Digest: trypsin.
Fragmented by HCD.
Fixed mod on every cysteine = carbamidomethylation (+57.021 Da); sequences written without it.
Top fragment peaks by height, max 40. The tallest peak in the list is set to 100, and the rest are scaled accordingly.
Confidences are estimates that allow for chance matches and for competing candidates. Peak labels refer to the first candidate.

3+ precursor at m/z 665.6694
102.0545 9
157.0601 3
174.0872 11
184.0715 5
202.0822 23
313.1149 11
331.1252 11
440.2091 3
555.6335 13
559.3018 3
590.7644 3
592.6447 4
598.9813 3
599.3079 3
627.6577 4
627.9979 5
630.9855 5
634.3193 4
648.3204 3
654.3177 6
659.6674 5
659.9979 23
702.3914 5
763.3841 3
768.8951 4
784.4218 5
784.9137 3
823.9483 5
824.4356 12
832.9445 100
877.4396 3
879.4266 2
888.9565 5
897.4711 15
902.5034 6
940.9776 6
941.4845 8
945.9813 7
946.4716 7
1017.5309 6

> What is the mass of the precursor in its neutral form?
Taking the proton mass 1.00728 off the m/z and then multiplying by 3 gives 1993.986 Da.

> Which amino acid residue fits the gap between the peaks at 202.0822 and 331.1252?
Between the peaks lies a gap of 129.0430, matching glutamate (E), for which the residue mass is 129.0426.

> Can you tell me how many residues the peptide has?
It has 18 residues.

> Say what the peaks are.
702.3914 y6, 902.5034 y8, 1017.5309 y9, 784.4218 y14++, 832.9445 y15++, 555.6335 y15+++, 897.4711 y16++, 940.9776 y17++, 627.6577 y17+++, 202.0822 b2, 331.1252 b3, 440.2091 b8++, 590.7644 b11++, 823.9483 y15-H2O++, 824.4356 y15-NH3++, 888.9565 y16-NH3++, 184.0715 b2-H2O, 313.1149 b3-H2O, 174.0872 a2, 659.6674 prec-H2O+++, 659.9979 prec-NH3+++, 102.0545 Imm-E, 627.9979 y17+++ isotope, 941.4845 y17++ isotope

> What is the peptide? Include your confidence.
NSEPSARHVDSLSQRSPK
Confidence: secure, 99%